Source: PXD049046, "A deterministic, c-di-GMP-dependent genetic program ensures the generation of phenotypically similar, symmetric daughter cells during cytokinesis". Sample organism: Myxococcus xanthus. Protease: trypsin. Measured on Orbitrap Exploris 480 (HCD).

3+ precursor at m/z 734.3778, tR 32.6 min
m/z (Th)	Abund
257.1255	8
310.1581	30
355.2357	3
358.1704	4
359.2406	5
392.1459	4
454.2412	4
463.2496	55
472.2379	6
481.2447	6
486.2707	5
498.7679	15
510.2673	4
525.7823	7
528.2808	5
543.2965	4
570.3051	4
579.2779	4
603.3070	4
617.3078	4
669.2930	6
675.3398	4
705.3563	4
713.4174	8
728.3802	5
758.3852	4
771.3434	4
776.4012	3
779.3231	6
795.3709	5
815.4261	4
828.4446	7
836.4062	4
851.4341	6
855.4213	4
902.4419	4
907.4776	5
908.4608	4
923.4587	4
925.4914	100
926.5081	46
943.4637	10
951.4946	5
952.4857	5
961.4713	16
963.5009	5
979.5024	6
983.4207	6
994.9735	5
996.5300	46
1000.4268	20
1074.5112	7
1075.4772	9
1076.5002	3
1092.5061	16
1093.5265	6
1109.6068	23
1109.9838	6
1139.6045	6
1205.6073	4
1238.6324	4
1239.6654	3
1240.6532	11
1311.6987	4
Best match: GQATGLFSQAMIAPDK(bio)AIR
ID confidence: highly likely, 90%
Lower-ranked matches: nothing close
Elemental formula: C96H157N27O28S2
Mass error: -0.8 ppm
Share of listed intensity explained: 60%
Backbone bonds with an ion: 12 of 18
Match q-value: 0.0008
Measured neutral mass: 2200.112 Da
Residues whose order the peaks leave open: G1-A3, G5-L6, S8-Q9, A17-R19
Identified fragments:
* 925.4914 = y6
* 463.2496 = y6++
* 996.5300 = y7
* 1109.6068 = y8
* 1092.5061 = b11
* 961.4713 = b10
* 498.7679 = y7++
* 1240.6532 = y9
* 943.4637 = b10-H2O
* 1075.4772 = b11-NH3
* 713.4174 = y4
* 257.1255 = b3
* 828.4446 = y5
* 1074.5112 = b11-H2O
* 979.5024 = y7-NH3
* 907.4776 = y6-H2O
* 528.2808 = b6
* 728.3802 = parent-H2O+++
* 359.2406 = y3
* 1311.6987 = y10
* 510.2673 = b6-H2O
* 358.1704 = b4
* 908.4608 = y6-NH3
* 675.3398 = b7
* 1205.6073 = b12
* 454.2412 = y6-H2O++